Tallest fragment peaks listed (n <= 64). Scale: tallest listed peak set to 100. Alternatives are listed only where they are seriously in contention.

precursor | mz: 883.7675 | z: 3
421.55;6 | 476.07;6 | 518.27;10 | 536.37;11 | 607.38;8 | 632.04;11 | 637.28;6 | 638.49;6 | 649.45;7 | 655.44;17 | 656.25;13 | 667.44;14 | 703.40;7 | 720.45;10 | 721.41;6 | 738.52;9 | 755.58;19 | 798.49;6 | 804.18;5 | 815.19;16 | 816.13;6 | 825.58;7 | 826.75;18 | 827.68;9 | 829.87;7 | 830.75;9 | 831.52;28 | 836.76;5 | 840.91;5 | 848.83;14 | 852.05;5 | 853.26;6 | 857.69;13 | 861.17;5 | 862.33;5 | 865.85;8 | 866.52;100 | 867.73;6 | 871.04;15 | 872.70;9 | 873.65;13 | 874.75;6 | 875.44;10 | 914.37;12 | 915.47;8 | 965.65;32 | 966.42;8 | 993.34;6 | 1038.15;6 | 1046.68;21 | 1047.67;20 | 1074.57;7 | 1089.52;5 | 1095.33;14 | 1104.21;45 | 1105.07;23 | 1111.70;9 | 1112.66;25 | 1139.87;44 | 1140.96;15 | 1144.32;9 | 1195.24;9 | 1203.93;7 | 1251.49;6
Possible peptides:
1. DGAQADYTAQQEEIRAAQAGVEATR [99%]
Modified residues: none
Calculated mass: 2648.2426 Da
Intensity explained: 29%
Backbone bonds with an ion: 10 of 24
Neutral mass: 2648.281 Da
Residues whose order the peaks leave open: D1-G2, Y7-T8, A9-Q10, Q11-A17, A19-V21, E22-R25
Ion assignments: y4 (476.07); y7 (703.40); y15^2 (815.19); y23^3 (826.75); y8 (831.52); b9-18 (875.44); y17^2 (914.37); y19^2 (1046.68); y20^2 (1104.21); y11-17 (1112.66); y21^2 (1139.87); y22^2 (1203.93)

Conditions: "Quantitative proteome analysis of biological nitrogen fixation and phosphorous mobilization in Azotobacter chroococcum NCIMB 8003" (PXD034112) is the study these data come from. Label-free quantitative proteomics of the free-living diazotroph Azotobacter chroococcum grown under nitrogen-fixing (diazotrophic) and/or phosphorus-mobilizing conditions. Cells were sampled at matched growth and consumption rates to compare proteome changes between conditions. The dataset was later reanalysed to test how statistical methods affect functional enrichment. Sample conditions: organism: Azotobacter chroococcum; strain: NCIMB 8003; material: cells. Digested with trypsin. Fragmentation was carried out by CID, with Orbitrap Fusion as the instrument. Low-resolution MS/MS; allow 0.5 m/z on fragment masses.